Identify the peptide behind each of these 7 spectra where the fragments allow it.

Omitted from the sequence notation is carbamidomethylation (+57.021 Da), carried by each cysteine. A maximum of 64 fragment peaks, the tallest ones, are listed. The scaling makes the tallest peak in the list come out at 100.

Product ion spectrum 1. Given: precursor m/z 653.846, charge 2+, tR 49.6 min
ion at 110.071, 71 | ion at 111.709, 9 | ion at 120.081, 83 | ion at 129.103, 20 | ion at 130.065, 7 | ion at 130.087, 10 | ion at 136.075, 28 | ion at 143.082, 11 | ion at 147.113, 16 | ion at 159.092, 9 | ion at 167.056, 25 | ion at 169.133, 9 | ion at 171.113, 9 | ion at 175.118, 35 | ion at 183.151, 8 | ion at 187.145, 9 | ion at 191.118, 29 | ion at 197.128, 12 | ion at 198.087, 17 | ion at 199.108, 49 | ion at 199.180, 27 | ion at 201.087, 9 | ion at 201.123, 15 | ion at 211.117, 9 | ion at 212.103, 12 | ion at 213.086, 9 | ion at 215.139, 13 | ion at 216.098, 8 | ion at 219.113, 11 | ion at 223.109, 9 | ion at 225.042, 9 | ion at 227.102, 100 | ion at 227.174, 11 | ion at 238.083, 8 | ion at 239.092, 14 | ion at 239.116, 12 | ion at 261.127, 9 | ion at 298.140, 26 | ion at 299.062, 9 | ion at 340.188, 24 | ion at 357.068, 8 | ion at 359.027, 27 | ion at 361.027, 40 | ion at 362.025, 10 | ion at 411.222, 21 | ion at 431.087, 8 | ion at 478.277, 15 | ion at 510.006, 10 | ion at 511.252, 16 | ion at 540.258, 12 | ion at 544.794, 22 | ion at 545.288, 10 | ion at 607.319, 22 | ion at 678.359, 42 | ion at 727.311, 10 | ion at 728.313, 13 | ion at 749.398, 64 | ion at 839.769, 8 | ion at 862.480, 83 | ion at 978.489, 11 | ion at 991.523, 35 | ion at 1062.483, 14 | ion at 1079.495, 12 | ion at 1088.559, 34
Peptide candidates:
#1 AFPELAAEFK[Formyl]R (prob. 90%)
PTMs: formylation on K10
Chemical formula: C61H91N15O17
Calculated mass: 1305.6717 Da
Matched intensity: 38%
Order taken from the database: A1-F2, F9-K10
Fragment annotation: {"120.081": "immonium F", "175.118": "y1", "191.118": "a2", "219.113": "b2", "340.188": "int PEL", "411.222": "int PELA", "478.277": "y3", "544.794": "y9^2", "607.319": "y4", "678.359": "y5", "749.398": "y6", "862.480": "y7", "991.523": "y8", "1088.559": "y9"}

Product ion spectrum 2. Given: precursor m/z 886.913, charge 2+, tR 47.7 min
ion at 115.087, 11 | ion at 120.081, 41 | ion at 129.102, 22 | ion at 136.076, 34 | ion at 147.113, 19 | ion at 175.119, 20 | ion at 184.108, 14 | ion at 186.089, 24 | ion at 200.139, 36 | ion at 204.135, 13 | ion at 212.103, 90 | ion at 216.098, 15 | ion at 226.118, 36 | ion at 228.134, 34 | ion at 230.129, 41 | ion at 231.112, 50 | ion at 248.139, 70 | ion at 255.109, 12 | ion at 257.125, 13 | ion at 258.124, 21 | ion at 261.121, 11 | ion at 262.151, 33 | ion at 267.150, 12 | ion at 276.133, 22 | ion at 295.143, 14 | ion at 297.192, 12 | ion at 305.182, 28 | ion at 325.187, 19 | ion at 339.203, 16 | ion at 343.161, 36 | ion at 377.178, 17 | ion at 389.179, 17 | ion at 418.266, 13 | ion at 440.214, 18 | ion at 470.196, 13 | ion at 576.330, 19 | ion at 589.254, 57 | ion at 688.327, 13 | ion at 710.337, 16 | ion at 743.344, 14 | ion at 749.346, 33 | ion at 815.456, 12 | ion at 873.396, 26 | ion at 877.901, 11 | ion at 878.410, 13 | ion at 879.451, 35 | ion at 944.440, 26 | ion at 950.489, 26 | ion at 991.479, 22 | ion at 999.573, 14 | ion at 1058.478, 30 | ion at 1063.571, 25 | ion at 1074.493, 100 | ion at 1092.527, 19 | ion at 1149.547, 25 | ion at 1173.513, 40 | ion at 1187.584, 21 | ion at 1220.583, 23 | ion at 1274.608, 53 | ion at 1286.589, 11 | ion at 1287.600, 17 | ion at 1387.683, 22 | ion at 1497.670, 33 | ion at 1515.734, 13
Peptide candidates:
#1 QFPNIDNAYM[Dioxidation]ELGTK (prob. 90%)
PTMs: dioxidation on M10
Chemical formula: C77H117N19O27S
Calculated mass: 1771.8087 Da
Matched intensity: 37%
Order taken from the database: Q1-F2, P3-N4, M10-E11, G13-T14
Fragment annotation: {"120.081": "immonium F", "129.102": "y1-18", "136.076": "immonium Y", "147.113": "y1", "248.139": "a2", "258.124": "b2-18", "276.133": "b2", "305.182": "y3", "325.187": "int PNI", "343.161": "int NID", "418.266": "y4", "440.214": "int PNID", "470.196": "b4-17", "710.337": "y6", "749.346": "y13^2", "873.396": "y7", "877.901": "p-18^2", "878.410": "p-17^2", "944.440": "y8", "1058.478": "y9", "1173.513": "y10", "1286.589": "y11", "1287.600": "y11 M+1", "1497.670": "y13"}

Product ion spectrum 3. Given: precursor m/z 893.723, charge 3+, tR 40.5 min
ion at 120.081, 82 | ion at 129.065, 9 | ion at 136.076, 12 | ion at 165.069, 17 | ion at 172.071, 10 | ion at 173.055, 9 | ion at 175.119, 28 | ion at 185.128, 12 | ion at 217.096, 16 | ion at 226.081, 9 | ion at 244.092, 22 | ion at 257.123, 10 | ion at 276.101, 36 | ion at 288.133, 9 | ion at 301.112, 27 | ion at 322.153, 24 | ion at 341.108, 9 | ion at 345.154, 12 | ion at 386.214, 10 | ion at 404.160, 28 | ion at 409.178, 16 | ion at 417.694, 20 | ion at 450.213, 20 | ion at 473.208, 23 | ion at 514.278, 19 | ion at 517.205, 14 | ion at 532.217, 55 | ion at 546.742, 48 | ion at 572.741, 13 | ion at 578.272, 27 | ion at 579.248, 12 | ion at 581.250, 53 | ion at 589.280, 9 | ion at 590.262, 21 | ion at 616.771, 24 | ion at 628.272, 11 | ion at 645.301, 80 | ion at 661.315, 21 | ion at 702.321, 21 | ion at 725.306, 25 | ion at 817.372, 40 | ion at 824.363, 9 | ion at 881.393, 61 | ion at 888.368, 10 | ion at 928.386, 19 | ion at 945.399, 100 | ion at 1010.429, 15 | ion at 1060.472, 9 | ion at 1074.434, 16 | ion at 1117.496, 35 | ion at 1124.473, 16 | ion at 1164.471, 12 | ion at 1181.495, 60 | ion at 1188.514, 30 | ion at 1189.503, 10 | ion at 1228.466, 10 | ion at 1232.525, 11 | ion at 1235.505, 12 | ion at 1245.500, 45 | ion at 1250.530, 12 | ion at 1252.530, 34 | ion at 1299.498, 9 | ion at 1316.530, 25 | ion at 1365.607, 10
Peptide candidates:
#1 M[Oxidation]QQQLGDQFSALAGNEGYM[Dioxidation]QQMR (prob. 60%)
#2 M[Oxidation]QQQLGDQFSALAGNEGYMQQM[Dioxidation]R (prob. 25%)
Fragment annotation, assuming the first: {"120.081": "immonium F", "129.065": "int AG", "136.076": "immonium Y", "172.071": "int GN", "173.055": "int GD", "175.119": "y1", "185.128": "int AL", "244.092": "int DQ", "257.123": "int QQ", "276.101": "b2", "301.112": "int GDQ", "404.160": "b3", "532.217": "b4", "628.272": "b5-17", "645.301": "b5", "702.321": "b6", "725.306": "y5", "888.368": "y6", "928.386": "b8-17", "945.399": "b8", "1074.434": "y8", "1228.466": "y10-17", "1232.525": "b11-18", "1245.500": "y10", "1250.530": "b11", "1299.498": "y11-17", "1316.530": "y11"}

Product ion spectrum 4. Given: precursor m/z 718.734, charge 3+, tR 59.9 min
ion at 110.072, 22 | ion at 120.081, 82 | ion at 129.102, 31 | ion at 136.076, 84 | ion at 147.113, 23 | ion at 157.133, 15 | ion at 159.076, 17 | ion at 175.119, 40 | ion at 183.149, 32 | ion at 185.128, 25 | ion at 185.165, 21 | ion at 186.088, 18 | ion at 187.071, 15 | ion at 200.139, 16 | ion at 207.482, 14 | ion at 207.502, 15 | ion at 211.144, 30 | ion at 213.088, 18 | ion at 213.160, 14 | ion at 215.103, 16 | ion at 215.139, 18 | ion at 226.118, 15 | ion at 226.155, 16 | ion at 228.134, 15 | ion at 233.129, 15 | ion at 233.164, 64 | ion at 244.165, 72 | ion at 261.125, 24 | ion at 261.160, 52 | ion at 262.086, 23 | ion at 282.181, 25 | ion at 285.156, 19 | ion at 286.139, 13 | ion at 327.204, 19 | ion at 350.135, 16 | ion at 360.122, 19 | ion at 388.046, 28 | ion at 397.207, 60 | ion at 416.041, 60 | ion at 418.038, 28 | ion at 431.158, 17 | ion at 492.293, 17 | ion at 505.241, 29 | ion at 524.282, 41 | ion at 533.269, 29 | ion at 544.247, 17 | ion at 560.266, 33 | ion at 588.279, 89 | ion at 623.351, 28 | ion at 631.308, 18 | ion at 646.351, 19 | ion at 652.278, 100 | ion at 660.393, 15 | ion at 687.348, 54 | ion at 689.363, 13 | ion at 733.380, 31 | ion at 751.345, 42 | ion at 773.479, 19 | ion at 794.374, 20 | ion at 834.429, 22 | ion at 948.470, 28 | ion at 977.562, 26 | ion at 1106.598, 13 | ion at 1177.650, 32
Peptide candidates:
#1 VGQILEEPLLINTSLSAAER via the M+1 peak (prob. 90%)
PTMs: none
Chemical formula: C94H161N25O32
Calculated mass: 2152.1739 Da
Matched intensity: 11%
Order taken from the database: V1-Q3, I4-I11, S16-E19
Fragment annotation: {"129.102": "a2", "175.119": "y1", "285.156": "b3", "533.269": "y5", "646.351": "y6", "733.380": "y7", "834.429": "y8", "948.470": "y9"}

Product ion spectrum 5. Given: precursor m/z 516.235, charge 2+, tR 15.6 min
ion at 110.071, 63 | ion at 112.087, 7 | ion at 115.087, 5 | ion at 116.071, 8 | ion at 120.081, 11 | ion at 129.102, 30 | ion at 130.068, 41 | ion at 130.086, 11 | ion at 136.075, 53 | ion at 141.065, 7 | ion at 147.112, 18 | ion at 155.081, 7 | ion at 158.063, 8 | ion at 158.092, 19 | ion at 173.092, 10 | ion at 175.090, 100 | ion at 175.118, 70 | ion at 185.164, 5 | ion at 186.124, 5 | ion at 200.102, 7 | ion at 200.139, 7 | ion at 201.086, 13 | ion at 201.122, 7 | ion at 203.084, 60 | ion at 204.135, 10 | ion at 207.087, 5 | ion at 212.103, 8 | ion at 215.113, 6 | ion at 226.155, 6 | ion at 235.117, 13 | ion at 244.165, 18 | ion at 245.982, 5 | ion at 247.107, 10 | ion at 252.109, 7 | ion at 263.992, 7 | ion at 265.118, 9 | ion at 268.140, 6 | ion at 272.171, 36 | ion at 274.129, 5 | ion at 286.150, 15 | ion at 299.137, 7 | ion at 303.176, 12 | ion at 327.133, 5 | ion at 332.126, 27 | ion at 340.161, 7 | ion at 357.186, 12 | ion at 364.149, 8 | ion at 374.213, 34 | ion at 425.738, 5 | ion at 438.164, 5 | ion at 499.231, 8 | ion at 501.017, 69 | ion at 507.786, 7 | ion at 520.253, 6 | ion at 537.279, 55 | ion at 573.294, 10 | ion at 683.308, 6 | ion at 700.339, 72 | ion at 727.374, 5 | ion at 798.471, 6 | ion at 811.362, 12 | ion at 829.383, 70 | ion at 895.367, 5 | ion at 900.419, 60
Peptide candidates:
#1 MAEYYAQR (prob. 99%)
PTMs: none
Chemical formula: C45H66N12O14S
Calculated mass: 1030.4542 Da
Matched intensity: 58%
Order taken from the database: none
Fragment annotation: {"112.087": "immonium R-17", "136.075": "immonium Y", "158.092": "y1-17", "173.092": "int AE-28", "175.090": "a2", "175.118": "y1", "200.102": "int AQ", "201.086": "int AE", "203.084": "b2", "286.150": "y2-17", "299.137": "int YY-28", "303.176": "y2", "327.133": "int YY", "332.126": "b3", "357.186": "y3-17", "364.149": "int AEY", "374.213": "y3", "520.253": "y4-17", "537.279": "y4", "683.308": "y5-17", "700.339": "y5", "829.383": "y6", "900.419": "y7"}

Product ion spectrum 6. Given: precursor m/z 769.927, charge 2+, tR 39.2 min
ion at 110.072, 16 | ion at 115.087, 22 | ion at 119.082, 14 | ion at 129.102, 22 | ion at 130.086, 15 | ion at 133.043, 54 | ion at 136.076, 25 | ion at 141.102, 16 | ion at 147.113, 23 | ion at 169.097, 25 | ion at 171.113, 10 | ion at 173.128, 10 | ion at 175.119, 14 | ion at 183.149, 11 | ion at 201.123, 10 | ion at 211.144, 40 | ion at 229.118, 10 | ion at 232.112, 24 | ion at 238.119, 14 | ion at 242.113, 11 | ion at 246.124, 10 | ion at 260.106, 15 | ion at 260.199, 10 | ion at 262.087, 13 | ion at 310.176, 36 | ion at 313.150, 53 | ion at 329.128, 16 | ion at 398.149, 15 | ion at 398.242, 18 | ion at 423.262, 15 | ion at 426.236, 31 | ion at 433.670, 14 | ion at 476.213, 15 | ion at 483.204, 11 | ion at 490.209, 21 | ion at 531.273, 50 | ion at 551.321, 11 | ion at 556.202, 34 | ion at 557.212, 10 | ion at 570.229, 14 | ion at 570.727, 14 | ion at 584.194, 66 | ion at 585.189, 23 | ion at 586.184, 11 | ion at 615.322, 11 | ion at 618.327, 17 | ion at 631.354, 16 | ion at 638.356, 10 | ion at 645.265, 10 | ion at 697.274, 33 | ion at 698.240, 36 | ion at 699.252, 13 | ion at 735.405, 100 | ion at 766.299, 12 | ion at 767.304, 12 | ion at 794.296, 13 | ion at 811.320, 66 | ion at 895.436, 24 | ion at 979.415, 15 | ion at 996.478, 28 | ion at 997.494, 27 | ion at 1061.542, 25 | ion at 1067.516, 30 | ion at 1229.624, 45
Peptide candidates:
#1 LPVPAPM[Dioxidation]AVGAVQTR (prob. 40%)
Fragment annotation: {"175.119": "y1", "183.149": "a2", "211.144": "b2", "531.273": "y10^2", "615.322": "y12^2", "631.354": "y6", "1061.542": "y10", "1229.624": "y12"}

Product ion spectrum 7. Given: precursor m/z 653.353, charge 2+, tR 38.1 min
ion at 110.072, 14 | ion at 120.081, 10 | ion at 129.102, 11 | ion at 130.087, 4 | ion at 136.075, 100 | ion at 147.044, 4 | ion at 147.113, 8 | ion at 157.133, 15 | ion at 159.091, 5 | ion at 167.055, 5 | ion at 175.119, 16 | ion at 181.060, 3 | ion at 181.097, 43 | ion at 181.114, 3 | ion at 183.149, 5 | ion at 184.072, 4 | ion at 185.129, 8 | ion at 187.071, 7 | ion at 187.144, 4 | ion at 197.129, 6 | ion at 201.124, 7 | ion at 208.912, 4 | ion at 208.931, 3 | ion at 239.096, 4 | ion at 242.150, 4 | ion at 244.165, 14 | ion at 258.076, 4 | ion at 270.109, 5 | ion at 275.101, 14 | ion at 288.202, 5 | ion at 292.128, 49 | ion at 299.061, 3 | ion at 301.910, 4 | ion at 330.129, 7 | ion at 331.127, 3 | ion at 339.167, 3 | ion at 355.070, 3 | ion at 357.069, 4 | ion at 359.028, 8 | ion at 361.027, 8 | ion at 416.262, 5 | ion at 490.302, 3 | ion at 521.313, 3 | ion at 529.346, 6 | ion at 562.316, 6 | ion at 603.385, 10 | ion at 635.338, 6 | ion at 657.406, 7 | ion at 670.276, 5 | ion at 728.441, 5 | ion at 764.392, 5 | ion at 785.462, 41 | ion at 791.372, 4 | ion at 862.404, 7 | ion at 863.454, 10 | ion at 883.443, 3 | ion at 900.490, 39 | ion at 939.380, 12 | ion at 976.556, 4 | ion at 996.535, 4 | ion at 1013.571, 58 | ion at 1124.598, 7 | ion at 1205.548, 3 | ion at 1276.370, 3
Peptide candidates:
#1 YQIDGAQLQLR via the M+1 peak (prob. 99%)
PTMs: none
Chemical formula: C57H93N17O18
Calculated mass: 1303.6884 Da
Matched intensity: 53%
Order taken from the database: Y1-Q2
Fragment annotation: {"136.075": "immonium Y", "175.119": "y1", "242.150": "int QI", "275.101": "b2-17", "288.202": "y2", "292.128": "b2", "416.262": "y3", "529.346": "y4", "562.316": "y10-18^2", "657.406": "y5", "728.441": "y6", "785.462": "y7", "900.490": "y8", "1013.571": "y9", "1124.598": "y10-17"}

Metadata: Proteolysis: trypsin. Spectra were recorded on Q Exactive using HCD fragmentation.